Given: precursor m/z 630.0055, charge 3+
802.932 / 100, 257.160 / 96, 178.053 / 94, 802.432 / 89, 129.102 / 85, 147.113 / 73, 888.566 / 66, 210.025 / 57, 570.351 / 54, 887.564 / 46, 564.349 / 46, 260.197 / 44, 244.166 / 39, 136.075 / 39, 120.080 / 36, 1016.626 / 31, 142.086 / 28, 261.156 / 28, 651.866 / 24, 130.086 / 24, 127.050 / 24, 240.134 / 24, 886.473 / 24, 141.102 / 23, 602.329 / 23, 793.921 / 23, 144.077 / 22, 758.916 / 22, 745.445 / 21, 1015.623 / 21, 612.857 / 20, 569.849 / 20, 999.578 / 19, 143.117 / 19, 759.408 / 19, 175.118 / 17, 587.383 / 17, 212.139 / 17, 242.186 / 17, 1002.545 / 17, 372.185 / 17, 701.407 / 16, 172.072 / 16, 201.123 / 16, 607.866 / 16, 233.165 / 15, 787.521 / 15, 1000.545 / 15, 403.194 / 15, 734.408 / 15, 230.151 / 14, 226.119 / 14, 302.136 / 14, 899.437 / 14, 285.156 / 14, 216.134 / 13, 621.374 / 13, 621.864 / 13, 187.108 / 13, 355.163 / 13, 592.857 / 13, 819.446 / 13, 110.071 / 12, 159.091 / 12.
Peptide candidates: {"[Carbamidomethyl]-NLSDVATKQEGLESVLK": "90%"}
Molecular formula: C80H138N22O30 | Calculated monoisotopic mass: 1886.9949 Da | Error: -0.1 ppm | Explained intensity: 40% | Backbone bonds with an ion: 9 of 16 | Protein: Junction plakoglobin (Jup, Q02257) | Species: Mus musculus | Order taken from the database: A6-K8, Q9-E10, G11-V15
Fragment annotation: y15^2+ 13C = 802.932 | a2 = 257.160 | y15^2+ = 802.432 | y1-H2O = 129.102 | y1 = 147.113 | y2 = 260.197 | y12^2+ = 651.866 | y1-NH3 = 130.086 | y15-NH3^2+ = 793.921 | a1 = 144.077 | y14^2+ = 758.916 | y7 = 745.445 | y2-H2O = 242.186 | y9 = 1002.545 | b3 = 372.185 | y13^2+ = 701.407 | b1 = 172.072 | int SDV = 302.136 | b2 = 285.156 | b3-NH3 = 355.163

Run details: The sample was taken from Mus musculus. The sample: material: keratinocytes; genotype: Cre-inducible TurboID-MAP3K1 transgenic. Digestion protease: trypsin. Mass spectrometer: Orbitrap Eclipse. Fragmentation method: HCD.